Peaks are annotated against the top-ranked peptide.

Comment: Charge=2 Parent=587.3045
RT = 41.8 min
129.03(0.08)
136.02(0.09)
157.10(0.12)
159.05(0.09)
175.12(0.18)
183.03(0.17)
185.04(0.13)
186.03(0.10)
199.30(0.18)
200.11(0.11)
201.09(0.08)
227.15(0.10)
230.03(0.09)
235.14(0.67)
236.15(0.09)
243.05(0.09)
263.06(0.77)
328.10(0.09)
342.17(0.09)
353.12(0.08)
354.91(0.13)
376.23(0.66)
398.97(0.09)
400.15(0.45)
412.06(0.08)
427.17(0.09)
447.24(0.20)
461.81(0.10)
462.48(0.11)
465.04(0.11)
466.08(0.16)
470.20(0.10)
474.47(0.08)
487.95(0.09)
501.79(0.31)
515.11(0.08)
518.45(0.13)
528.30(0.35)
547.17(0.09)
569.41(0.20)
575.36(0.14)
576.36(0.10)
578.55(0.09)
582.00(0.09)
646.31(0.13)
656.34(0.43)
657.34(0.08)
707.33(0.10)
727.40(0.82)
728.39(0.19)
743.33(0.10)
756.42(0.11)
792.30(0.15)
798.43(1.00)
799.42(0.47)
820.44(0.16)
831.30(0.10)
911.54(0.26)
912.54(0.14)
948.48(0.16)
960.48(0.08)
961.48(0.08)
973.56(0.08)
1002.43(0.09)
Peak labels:
- y1-H2O, 157.10
- y1, 175.12
- a2, 235.14
- b2, 263.06
- b3, 376.23
- y4, 400.15
- b4, 447.24
- y5, 528.30
- precursor-H2O++, 578.55
- b6, 646.31
- y6, 656.34
- y6 M+1, 657.34
- y7, 727.40
- y7 M+1, 728.39
- b7-H2O, 756.42
- y8, 798.43
- y8 M+1, 799.42
- y9, 911.54
- y9 M+1, 912.54
Likeliest peptide: DFLAAQQGPAR
Confidence in the match: 99%
Modifications: none; Elemental formula: C51H80N16O16; Error: +0.5 ppm; Cleavages seen: 7 of 10; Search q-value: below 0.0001; Neutral mass: 1172.594 Da; Order not fixed by the main ion series: D1-F2, G8-A10

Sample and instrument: Enzyme: trypsin. Instrument: Orbitrap Fusion; fragmentation: HCD. Fragment masses are of low resolution, good to about 0.5 m/z.